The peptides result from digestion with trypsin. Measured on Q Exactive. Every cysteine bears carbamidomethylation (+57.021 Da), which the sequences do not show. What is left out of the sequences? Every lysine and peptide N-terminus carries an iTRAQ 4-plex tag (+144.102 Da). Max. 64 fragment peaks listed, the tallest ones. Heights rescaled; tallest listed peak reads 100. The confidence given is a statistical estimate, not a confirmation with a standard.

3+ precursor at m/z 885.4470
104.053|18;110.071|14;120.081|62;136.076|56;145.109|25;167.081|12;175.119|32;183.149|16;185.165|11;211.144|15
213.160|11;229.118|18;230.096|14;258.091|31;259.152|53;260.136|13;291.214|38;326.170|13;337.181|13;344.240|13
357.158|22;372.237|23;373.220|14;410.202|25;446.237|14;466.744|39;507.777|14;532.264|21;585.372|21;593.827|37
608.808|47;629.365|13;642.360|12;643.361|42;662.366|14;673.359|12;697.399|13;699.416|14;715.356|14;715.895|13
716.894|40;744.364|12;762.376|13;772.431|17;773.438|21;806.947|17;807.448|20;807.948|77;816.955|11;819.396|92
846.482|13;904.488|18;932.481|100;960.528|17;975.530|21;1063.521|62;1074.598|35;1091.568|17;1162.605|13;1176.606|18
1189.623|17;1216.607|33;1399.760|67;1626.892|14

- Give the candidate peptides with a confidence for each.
  RGWEVLESDLYAMNFNPIISR [high, 90%]

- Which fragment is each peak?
  175.119 -> y1, 585.372 -> y5, 699.416 -> y6, 846.482 -> y7, 960.528 -> y8, 1091.568 -> y9, 1162.605 -> y10, 673.359 -> b4, 337.181 -> b4(2+), 507.777 -> b7(2+), 1216.607 -> b9, 608.808 -> b9(2+), 104.053 -> M immonium, 120.081 -> F immonium, 136.076 -> Y immonium, 145.109 -> tag ion

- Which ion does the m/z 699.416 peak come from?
  The peak at m/z 699.416 belongs to y6, i.e. the last 6 residues (NPIISR), charge 1+.